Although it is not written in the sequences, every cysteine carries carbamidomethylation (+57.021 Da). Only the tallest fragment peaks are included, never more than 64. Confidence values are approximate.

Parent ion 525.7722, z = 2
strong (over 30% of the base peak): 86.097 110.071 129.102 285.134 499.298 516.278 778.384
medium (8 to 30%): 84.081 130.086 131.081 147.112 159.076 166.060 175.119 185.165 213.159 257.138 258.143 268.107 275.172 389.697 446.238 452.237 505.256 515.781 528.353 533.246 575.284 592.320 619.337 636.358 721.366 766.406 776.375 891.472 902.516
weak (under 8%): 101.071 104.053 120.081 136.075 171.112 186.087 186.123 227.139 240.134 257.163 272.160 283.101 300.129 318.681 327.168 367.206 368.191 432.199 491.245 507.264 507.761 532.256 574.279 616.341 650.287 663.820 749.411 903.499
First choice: FHFKTDQK
Probability: 99%
Competing matches: nothing close
Modified residues: none
Theoretical neutral mass: 1049.5294 Da
Mass error: +0.4 ppm
Share of listed intensity explained: 30%
Bonds covered: 6 of 7
Protein match: Catalase (A0A7M7QCG1)
Protein positions: 336-343
Species: Nasonia vitripennis
Residues whose order the peaks leave open: T5-D6
Explained peaks:
84.081 immonium K-NH3
101.071 immonium Q
110.071 immonium H
120.081 immonium F
129.102 y1-H2O
130.086 y1-NH3
147.112 y1
257.138 a2
258.143 y2-NH3
275.172 y2
285.134 b2
432.199 b3
452.237 y7++
491.245 y4
619.337 y5
766.406 y6
776.375 b6

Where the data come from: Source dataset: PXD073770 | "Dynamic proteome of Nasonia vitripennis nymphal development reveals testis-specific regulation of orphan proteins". The sample derives from Nasonia vitripennis. Proteins were cut into peptides with trypsin. The mass spectrometer used for acquisition was Q Exactive HF.